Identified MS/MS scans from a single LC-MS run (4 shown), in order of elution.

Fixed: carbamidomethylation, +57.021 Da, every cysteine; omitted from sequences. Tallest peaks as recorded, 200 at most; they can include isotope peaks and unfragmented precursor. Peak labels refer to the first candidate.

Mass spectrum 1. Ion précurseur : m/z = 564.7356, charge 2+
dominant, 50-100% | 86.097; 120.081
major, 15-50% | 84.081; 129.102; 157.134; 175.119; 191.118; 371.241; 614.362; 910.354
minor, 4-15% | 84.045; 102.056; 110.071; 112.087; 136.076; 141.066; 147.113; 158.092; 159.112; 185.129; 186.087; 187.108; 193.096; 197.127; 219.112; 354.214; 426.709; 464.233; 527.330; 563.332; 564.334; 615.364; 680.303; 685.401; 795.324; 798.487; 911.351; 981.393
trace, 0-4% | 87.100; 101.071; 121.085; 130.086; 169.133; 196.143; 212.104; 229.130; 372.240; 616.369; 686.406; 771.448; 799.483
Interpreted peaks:
  120.081 immonium F
  175.119 y_1
  191.118 a_2
  910.354 y_8
  680.303 y_6
  84.045 immonium E-H2O
  981.393 y_9
  102.056 immonium E
  112.087 immonium R-NH3
  219.112 b_2
  795.324 y_7
  464.233 y_4
  158.092 y_1-NH3
  911.351 y_8 isotope
  121.085 immonium F isotope
Proposed peptide: FADDSESAMR, 0.99

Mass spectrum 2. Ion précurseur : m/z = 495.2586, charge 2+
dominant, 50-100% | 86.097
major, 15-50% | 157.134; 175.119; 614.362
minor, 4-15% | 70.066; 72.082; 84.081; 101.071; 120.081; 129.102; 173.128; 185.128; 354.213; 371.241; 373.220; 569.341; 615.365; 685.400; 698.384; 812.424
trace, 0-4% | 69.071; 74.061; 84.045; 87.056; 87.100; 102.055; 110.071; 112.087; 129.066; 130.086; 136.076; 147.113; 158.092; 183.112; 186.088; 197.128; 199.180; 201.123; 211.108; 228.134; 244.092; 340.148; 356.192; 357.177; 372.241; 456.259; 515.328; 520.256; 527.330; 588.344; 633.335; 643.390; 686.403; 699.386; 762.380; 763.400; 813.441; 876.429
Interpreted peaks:
  86.097 immonium L/I
  175.119 y_1
  70.066 immonium P
  812.424 y_7-CH4SO
  373.220 y_3
  698.384 y_6-CH4SO
  569.341 y_5-CH4SO
  456.259 y_4-CH4SO
  87.100 immonium L/I isotope
  228.134 b_2
  520.256 y_4
  84.045 immonium E-H2O
  211.108 b_2-NH3
  633.335 y_5
  112.087 immonium R-NH3
  244.092 NE internal
  762.380 y_6
  74.061 immonium T
  87.056 immonium N
  876.429 y_7
  357.177 b_3
  158.092 y_1-NH3
  356.192 y_3-NH3
  340.148 b_3-NH3
  102.055 immonium E
  699.386 y_6-CH4SO isotope
Proposed peptide: INELM[Oxidation]PTR, 0.99

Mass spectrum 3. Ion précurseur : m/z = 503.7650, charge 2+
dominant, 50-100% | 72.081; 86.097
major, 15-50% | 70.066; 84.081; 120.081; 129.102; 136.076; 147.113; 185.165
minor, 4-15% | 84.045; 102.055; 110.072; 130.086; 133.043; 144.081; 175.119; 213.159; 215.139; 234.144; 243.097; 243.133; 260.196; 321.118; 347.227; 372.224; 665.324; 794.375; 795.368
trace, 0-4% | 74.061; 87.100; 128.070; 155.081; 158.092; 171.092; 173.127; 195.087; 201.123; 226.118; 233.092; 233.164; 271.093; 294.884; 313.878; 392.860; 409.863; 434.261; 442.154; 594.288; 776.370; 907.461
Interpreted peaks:
  86.097 immonium L/I
  72.081 immonium V
  185.165 a_2
  84.081 immonium K-NH3
  129.102 y_1-H2O
  147.113 y_1
  794.375 y_7
  130.086 y_1-NH3
  102.055 immonium E
  665.324 y_6
  213.159 b_2
  347.227 y_3
  215.139 LE-CO internal
  243.133 LE internal
  234.144 y_2
  84.045 immonium E-H2O
  133.043 immonium C(cam)
  594.288 y_5
  87.100 immonium L/I isotope
  434.261 y_4
  173.127 SL-CO internal
  776.370 y_7-H2O
  907.461 y_8
  201.123 SL internal
Proposed peptide: VLEACSLSK, 0.95

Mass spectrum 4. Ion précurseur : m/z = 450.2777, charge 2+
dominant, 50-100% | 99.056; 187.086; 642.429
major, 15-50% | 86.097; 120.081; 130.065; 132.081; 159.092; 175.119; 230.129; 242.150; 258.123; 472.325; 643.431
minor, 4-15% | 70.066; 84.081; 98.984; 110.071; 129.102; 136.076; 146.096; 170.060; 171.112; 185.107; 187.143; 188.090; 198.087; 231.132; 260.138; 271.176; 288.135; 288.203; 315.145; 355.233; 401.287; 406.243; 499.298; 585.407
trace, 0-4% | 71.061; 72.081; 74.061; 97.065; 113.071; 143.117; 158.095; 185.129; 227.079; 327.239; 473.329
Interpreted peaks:
  642.429 y_6
  230.129 a_2
  86.097 immonium L/I
  175.119 y_1
  643.431 y_6 isotope
  159.092 immonium W
  242.150 GLA internal
  472.325 y_4
  258.123 b_2
  271.176 y_2-NH3
  585.407 y_5
  355.233 GLAL internal
  401.287 y_3
  231.132 a_2 isotope
  171.112 GL internal
  315.145 b_3
  288.203 y_2
  406.243 y_7-NH3 2+
  473.329 y_4 isotope
  143.117 GL-CO internal
  158.095 y_1-NH3
  185.129 LA internal
Proposed peptide: AWGLALLR, 0.99

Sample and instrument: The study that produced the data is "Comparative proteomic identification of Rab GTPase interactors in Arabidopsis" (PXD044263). This sample is of Arabidopsis thaliana origin. enzyme=trypsin. Source instrument: Q Exactive.